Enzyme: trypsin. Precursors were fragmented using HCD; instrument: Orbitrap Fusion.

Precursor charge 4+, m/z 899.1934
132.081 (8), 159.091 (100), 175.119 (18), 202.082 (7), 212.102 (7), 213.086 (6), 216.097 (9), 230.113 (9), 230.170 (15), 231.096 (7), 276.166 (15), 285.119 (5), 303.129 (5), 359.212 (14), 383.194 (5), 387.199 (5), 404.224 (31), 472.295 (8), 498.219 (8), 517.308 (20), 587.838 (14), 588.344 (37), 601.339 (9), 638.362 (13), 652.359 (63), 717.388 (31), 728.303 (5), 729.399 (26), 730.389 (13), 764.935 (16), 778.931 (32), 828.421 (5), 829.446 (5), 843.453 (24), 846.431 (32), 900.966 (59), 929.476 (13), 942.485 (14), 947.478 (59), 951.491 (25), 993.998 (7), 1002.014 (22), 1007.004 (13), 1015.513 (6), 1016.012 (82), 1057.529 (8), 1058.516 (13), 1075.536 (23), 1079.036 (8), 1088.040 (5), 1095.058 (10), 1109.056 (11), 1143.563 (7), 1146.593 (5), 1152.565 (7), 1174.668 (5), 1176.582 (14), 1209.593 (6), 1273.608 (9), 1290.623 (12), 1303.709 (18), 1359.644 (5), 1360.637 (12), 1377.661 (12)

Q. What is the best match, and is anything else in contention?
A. [TMT6plex]-EIEESK[TMT6plex]EPGVEDTEWSNTQTEEAIQTR (0.99)

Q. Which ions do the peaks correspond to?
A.
- immonium W, 159.091
- y1+, 175.119
- int. SN, 202.082
- int. TQ-H2O, 212.102
- int. TE-H2O, 213.086
- int. NT, 216.097
- int. TQ, 230.113
- cleaved tag, 230.170
- int. TE, 231.096
- y2+, 276.166
- int. SNT-H2O, 285.119
- int. SNT, 303.129
- b1+, 359.212
- int. EPGV, 383.194
- y3-NH3+, 387.199
- y3+, 404.224
- b2+, 472.295
- int. PGVED, 498.219
- y4+, 517.308
- b6++, 587.838
- y5+, 588.344
- b3+, 601.339
- b7++, 652.359
- y6+, 717.388
- b9++, 729.399
- b10++, 778.931
- y7-H2O+, 828.421
- b11++, 843.453
- y7+, 846.431
- b12++, 900.966
- b13-H2O++, 942.485
- y8+, 947.478
- b13++, 951.491
- b14-H2O++, 1007.004
- b14++, 1016.012
- y9-H2O+, 1057.529
- y9-NH3+, 1058.516
- y9+, 1075.536
- b15++, 1109.056
- b16-H2O++, 1143.563
- b16++, 1152.565
- b6+, 1174.668
- y10+, 1176.582
- b17++, 1209.593
- y11-NH3+, 1273.608
- y11+, 1290.623
- b7+, 1303.709
- y12-H2O+, 1359.644
- y12-NH3+, 1360.637
- y12+, 1377.661